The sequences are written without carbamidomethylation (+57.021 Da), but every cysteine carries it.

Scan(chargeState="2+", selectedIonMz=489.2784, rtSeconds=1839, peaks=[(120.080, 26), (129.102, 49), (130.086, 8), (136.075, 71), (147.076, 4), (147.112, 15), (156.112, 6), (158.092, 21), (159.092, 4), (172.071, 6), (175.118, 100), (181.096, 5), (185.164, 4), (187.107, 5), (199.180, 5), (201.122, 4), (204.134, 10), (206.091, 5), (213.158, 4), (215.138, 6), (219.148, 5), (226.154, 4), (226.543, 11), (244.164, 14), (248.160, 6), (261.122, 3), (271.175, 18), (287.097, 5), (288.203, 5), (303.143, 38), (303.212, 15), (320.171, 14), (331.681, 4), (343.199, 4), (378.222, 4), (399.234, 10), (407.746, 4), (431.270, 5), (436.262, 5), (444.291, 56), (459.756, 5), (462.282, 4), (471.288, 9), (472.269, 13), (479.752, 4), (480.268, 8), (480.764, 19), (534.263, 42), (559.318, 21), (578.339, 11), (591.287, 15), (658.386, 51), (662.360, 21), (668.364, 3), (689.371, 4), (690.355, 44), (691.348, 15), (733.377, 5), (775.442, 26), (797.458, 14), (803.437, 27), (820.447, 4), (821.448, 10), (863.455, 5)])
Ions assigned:
| m/z | ion |
|---|---|
| 136.075 | immonium Y |
| 158.092 | y1-NH3 |
| 175.118 | y1 |
| 185.164 | VL-CO internal |
| 213.158 | VL internal |
| 271.175 | y2-NH3 |
| 288.203 | y2 |
| 303.143 | b2-NH3 |
| 320.171 | b2 |
| 399.234 | y7-NH3^2+ |
| 407.746 | y7^2+ |
| 444.291 | y4 |
| 480.268 | parent-H2O^2+ |
| 480.764 | parent-NH3^2+ |
| 534.263 | b4 |
| 559.318 | y5 |
| 591.287 | b5 |
| 658.386 | y6 |
| 662.360 | a6 |
| 690.355 | b6 |
| 775.442 | a7 |
| 797.458 | y7-NH3 |
| 803.437 | b7 |
Candidate sequences:
  YRVDGVLR	near certain
PTMs: none; Chemical formula: C43H72N14O12; Precursor error: -3.2 ppm; Explained intensity: 66%; Protein's organism: Fervidobacterium pennivorans; Neutral mass: 976.542 Da; Residues whose order the peaks leave open: none

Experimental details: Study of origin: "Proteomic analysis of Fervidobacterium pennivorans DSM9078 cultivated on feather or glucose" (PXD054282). Taxon: Fervidobacterium pennivorans DSM 9078. Conditions of this sample: strain: DSM 9078; genome: CP003260. The digestion used trypsin. What were the spectra measured on? Orbitrap Exploris 480.